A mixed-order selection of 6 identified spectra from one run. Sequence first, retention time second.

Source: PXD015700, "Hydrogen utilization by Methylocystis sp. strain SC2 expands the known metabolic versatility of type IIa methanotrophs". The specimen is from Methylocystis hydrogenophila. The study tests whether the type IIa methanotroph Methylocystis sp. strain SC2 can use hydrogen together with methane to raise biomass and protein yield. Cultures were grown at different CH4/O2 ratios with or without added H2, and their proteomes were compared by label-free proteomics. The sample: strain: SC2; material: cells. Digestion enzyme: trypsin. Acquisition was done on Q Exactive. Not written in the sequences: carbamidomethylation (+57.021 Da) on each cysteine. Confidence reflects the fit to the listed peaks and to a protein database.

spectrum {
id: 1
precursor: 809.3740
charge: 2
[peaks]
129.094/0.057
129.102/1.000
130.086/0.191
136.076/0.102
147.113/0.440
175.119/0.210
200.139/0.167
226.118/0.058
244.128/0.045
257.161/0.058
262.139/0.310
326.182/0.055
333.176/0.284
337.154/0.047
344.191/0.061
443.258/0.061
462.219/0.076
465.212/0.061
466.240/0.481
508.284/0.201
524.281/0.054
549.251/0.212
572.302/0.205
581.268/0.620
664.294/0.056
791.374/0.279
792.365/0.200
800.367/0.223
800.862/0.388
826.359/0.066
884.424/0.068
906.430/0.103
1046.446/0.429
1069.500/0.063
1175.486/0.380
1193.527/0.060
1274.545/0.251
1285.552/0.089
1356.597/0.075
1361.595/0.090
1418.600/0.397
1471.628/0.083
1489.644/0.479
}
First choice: KAGSVEGYNYSEADK (confidence 99%)
Peak assignments: 129.10 (y1-18) | 130.09 (y1-17) | 136.08 (imm(Y)) | 147.11 (y1) | 200.14 (b2) | 244.13 (y2-18) | 257.16 (b3) | 262.14 (y2) | 326.18 (b4-18) | 333.18 (y3) | 344.19 (b4) | 443.26 (b5) | 462.22 (y4) | 549.25 (y5) | 572.30 (b6) | 800.37 (precursor-18^2) | 800.86 (precursor-17^2) | 826.36 (y7) | 906.43 (b9) | 1046.45 (y9) | 1069.50 (b10) | 1175.49 (y10) | 1274.55 (y11) | 1285.55 (b12) | 1356.60 (b13) | 1361.60 (y12) | 1418.60 (y13) | 1471.63 (b14) | 1489.64 (y14)
Retention time: 26.7 min

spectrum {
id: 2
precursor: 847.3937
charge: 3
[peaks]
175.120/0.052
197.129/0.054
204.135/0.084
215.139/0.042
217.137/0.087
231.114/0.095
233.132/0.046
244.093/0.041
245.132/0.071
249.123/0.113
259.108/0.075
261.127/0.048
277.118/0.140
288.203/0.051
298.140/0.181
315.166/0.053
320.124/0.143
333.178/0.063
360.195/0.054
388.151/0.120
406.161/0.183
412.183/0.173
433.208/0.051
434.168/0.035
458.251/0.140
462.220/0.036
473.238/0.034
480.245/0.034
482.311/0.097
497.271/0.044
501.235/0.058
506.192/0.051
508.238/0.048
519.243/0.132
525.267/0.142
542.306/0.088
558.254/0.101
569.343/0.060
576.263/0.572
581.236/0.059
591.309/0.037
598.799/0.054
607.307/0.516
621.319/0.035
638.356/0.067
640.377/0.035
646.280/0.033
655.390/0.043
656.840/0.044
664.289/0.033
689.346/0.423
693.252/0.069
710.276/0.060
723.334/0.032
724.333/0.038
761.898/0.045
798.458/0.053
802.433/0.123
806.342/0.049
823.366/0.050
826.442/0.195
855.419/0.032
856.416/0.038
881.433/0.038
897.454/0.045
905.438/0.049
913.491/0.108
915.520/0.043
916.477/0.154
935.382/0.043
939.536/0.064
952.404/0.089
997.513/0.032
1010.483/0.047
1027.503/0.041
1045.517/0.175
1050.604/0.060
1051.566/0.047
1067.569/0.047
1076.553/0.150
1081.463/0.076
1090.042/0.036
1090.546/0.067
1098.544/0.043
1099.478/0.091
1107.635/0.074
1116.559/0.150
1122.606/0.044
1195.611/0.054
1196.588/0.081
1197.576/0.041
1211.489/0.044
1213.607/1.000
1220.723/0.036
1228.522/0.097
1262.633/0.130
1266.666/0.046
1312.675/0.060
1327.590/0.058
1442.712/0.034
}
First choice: EFEIGFDNFEVPAENLLGGEEGK (confidence 90%)
Peak assignments: 197.13 (VP internal) | 204.14 (y2) | 244.09 (EN internal) | 249.12 (a2) | 259.11 (b2-18) | 277.12 (b2) | 298.14 (PAE internal) | 315.17 (y3-18) | 320.12 (GFD internal) | 333.18 (y3) | 388.15 (b3-18) | 406.16 (b3) | 412.18 (PAEN internal) | 433.21 (IGFD internal) | 434.17 (GFDN internal) | 462.22 (y4) | 473.24 (FEVP internal) | 501.24 (b4-18) | 506.19 (DNFE internal) | 519.24 (b4) | 525.27 (PAENL internal) | 558.25 (b5-18) | 576.26 (b5) | 598.80 (y12-17^2) | 607.31 (y12^2) | 638.36 (PAENLL internal) | 656.84 (y13^2) | 689.35 (y7) | 723.33 (b6) | 802.43 (y8) | 916.48 (y9) | 935.38 (b8-17) | 952.40 (b8) | 1027.50 (y10-18) | 1045.52 (y10) | 1081.46 (b9-18) | 1098.54 (y11-18) | 1099.48 (b9) | 1116.56 (y11) | 1195.61 (y12-18) | 1196.59 (y12-17) | 1197.58 (y22-17^2) | 1211.49 (b10-17) | 1213.61 (y12) | 1228.52 (b10) | 1312.68 (y13) | 1327.59 (b11)
Retention time: 115.5 min

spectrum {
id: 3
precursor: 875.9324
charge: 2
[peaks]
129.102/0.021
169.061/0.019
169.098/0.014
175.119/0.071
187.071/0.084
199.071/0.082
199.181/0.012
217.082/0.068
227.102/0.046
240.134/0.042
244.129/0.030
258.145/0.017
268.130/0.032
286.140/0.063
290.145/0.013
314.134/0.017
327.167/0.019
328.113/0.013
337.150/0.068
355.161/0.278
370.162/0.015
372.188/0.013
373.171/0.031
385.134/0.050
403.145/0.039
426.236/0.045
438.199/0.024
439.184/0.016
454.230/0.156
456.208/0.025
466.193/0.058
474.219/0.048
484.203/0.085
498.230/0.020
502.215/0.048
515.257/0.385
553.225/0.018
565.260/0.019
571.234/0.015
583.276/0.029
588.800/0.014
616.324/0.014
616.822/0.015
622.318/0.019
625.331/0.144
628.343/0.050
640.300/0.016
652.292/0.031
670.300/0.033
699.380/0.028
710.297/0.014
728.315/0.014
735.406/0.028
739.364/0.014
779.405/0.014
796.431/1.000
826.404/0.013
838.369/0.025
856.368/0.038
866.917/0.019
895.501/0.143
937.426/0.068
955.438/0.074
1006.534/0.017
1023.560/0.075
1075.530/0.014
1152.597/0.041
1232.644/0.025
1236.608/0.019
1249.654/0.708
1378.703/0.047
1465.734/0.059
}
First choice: EGVSEPEQVPALPQDR (confidence 99%)
Peak assignments: 169.06 (b2-18) | 169.10 (PA internal) | 175.12 (y1) | 187.07 (b2) | 199.07 (SE-18 internal) | 217.08 (SE internal) | 227.10 (EP internal) | 244.13 (GVS internal) | 258.15 (a3) | 268.13 (b3-18) | 286.14 (b3) | 290.15 (y2) | 314.13 (SEP internal) | 355.16 (b4-18) | 373.17 (b4) | 454.23 (PEQV internal) | 474.22 (a5) | 484.20 (b5-18) | 498.23 (y4-17) | 502.22 (b5) | 515.26 (y4) | 616.32 (y11-18^2) | 616.82 (y11-17^2) | 622.32 (PEQVPA internal) | 625.33 (y11^2) | 628.34 (y5) | 699.38 (y6) | 710.30 (b7-18) | 728.32 (b7) | 779.41 (y7-17) | 796.43 (y7) | 856.37 (b8) | 895.50 (y8) | 937.43 (b9-18) | 955.44 (b9) | 1006.53 (y9-17) | 1023.56 (y9) | 1152.60 (y10) | 1236.61 (b12) | 1249.65 (y11) | 1378.70 (y12) | 1465.73 (y13)
Retention time: 54.1 min

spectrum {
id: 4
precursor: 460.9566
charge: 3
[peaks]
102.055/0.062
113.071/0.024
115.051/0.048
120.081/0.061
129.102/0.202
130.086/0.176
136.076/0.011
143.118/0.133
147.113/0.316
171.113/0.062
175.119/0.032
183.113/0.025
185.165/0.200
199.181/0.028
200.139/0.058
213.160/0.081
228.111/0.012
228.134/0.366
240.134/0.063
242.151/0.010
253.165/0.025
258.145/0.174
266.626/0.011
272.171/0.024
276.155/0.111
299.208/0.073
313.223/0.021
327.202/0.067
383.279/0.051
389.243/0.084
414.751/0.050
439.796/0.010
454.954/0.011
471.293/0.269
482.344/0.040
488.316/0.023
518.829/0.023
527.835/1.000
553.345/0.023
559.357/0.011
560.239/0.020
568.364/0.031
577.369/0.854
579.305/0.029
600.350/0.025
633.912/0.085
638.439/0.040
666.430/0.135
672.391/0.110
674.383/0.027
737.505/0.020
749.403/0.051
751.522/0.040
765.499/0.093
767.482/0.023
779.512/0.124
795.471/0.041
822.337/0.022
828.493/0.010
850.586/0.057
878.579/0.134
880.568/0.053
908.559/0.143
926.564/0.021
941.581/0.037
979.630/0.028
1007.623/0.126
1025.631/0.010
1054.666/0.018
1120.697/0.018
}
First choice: GGLVLLRPSVLEK (confidence 99%)
Peak assignments: 102.06 (imm(E)) | 115.05 (b2) | 129.10 (y1-18) | 130.09 (y1-17) | 143.12 (GL-28 internal) | 147.11 (y1) | 171.11 (GL internal) | 185.17 (LV-28 internal) | 200.14 (a3) | 213.16 (LV internal) | 228.13 (b3) | 258.15 (y2-18) | 276.16 (y2) | 299.21 (a4) | 327.20 (b4) | 383.28 (LLR internal) | 389.24 (y3) | 414.75 (y7^2) | 454.95 (precursor-18^3) | 471.29 (y8^2) | 482.34 (VLLR internal) | 518.83 (y9-18^2) | 527.84 (y9^2) | 568.36 (y10-18^2) | 577.37 (y10^2) | 633.91 (y11^2) | 672.39 (y6) | 828.49 (y7) | 941.58 (y8) | 1054.67 (y9)
Retention time: 73.3 min

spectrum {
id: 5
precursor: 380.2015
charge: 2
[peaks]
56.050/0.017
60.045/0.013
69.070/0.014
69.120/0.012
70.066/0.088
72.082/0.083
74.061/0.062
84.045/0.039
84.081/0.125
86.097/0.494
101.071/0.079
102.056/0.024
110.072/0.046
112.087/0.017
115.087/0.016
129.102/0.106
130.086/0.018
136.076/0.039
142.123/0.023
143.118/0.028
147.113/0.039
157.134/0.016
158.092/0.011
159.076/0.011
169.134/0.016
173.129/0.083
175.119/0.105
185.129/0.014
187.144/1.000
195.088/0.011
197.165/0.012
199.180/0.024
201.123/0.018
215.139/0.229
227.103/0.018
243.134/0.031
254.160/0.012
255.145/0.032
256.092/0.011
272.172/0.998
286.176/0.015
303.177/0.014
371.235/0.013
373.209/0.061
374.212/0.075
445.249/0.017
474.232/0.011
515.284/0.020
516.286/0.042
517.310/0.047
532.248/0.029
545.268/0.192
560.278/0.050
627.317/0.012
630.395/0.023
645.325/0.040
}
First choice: VVSSDPR (confidence 90%)
Peak assignments: 60.05 (imm(S)) | 70.07 (imm(P)) | 72.08 (imm(V)) | 112.09 (imm(R-17)) | 158.09 (y1-17) | 175.12 (y1) | 254.16 (y2-18) | 255.15 (y2-17) | 272.17 (y2) | 286.18 (b3) | 373.21 (b4) | 474.23 (y4)
Retention time: 13.5 min

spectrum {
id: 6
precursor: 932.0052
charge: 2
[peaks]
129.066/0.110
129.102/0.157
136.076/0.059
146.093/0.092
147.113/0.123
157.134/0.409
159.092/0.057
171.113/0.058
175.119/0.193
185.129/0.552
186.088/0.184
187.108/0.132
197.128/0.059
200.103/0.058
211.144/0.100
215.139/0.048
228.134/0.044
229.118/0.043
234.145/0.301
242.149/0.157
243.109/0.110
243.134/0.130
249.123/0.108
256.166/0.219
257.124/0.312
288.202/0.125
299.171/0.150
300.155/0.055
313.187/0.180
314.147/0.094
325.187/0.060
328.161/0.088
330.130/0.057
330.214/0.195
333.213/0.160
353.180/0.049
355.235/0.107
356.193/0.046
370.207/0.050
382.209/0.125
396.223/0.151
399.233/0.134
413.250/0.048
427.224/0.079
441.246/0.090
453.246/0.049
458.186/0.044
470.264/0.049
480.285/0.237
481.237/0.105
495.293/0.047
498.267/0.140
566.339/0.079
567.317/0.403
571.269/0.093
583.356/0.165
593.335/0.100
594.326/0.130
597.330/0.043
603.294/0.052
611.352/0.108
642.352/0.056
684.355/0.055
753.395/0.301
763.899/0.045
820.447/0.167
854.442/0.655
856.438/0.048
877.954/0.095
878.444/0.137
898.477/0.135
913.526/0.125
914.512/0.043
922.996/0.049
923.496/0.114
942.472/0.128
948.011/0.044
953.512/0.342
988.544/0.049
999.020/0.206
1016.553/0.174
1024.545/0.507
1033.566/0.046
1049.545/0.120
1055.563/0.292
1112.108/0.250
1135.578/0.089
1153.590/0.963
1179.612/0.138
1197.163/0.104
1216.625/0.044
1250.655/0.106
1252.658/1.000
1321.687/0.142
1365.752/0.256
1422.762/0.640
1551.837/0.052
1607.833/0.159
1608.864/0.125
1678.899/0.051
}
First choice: ALAGQGLVEAVTWSFVSK (confidence 99%)
Peak assignments: 129.07 (AG internal) | 129.10 (y1-18) | 147.11 (y1) | 157.13 (a2) | 159.09 (imm(W)) | 171.11 (GL internal) | 185.13 (b2) | 186.09 (GQ internal) | 187.11 (VS internal) | 229.12 (VE internal) | 234.15 (y2) | 242.15 (LAG internal) | 243.11 (GQG internal) | 256.17 (b3) | 257.12 (AGQ internal) | 299.17 (QGL internal) | 300.16 (VEA internal) | 313.19 (b4) | 314.15 (AGQG internal) | 333.21 (y3) | 356.19 (GQGL internal) | 370.21 (LAGQ internal) | 413.25 (a5) | 441.25 (b5) | 480.29 (y4) | 481.24 (b6-17) | 498.27 (b6) | 567.32 (y5) | 583.36 (a7) | 593.34 (b7-18) | 594.33 (b7-17) | 611.35 (b7) | 753.40 (y6) | 854.44 (y7) | 923.00 (precursor-18^2) | 923.50 (precursor-17^2) | 953.51 (y8) | 1024.55 (y9) | 1135.58 (y10-18) | 1153.59 (y10) | 1252.66 (y11) | 1365.75 (y12) | 1422.76 (y13) | 1607.83 (y15) | 1678.90 (y16)
Retention time: 115.1 min